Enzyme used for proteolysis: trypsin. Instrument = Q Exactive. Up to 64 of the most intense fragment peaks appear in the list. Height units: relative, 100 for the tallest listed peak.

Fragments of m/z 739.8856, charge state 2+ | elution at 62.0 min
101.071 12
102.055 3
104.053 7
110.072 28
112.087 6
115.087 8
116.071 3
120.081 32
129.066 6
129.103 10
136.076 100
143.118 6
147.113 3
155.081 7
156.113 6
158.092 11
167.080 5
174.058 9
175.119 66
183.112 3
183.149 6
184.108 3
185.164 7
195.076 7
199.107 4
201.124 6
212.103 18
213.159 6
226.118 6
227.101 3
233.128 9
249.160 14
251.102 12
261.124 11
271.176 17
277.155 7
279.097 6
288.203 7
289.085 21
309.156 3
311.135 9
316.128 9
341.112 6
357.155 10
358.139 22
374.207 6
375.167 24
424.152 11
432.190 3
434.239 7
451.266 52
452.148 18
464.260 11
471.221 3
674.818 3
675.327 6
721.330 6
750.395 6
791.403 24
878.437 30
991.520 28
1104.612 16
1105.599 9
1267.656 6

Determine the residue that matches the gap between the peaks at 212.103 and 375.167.
A residue mass of 163.063, that of tyrosine (Y), matches the observed gap of 163.064.

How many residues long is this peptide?
Residues: 13.

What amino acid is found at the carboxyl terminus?
Arginine, R.

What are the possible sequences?
NPYLLSPTEAFAR
Match confidence: near certain

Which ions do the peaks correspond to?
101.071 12 ?
102.055 3 E immonium
104.053 7 ?
110.072 28 ?
112.087 6 R-NH3 immonium
115.087 8 ?
116.071 3 ?
120.081 32 F immonium
129.066 6 ?
129.103 10 ?
136.076 100 Y immonium
143.118 6 ?
147.113 3 ?
155.081 7 ?
156.113 6 ?
158.092 11 y1-NH3
167.080 5 ?
174.058 9 ?
175.119 66 y1
183.112 3 int LS-H2O
183.149 6 ?
184.108 3 a2
185.164 7 ?
195.076 7 b2-NH3
199.107 4 int PT
201.124 6 int LS
212.103 18 b2
213.159 6 ?
226.118 6 ?
227.101 3 ?
233.128 9 int PY-CO
249.160 14 int YL-CO
251.102 12 ?
261.124 11 int PY
271.176 17 ?
277.155 7 int YL
279.097 6 ?
288.203 7 ?
289.085 21 ?
309.156 3 ?
311.135 9 ?
316.128 9 ?
341.112 6 ?
357.155 10 b3-H2O
358.139 22 b3-NH3
374.207 6 int PYL
375.167 24 b3
424.152 11 ?
432.190 3 ?
434.239 7 ?
451.266 52 ?
452.148 18 ?
464.260 11 y4
471.221 3 b4-NH3
674.818 3 ?
675.327 6 ?
721.330 6 ?
750.395 6 ?
791.403 24 y7
878.437 30 y8
991.520 28 y9
1104.612 16 y10
1105.599 9 ?
1267.656 6 y11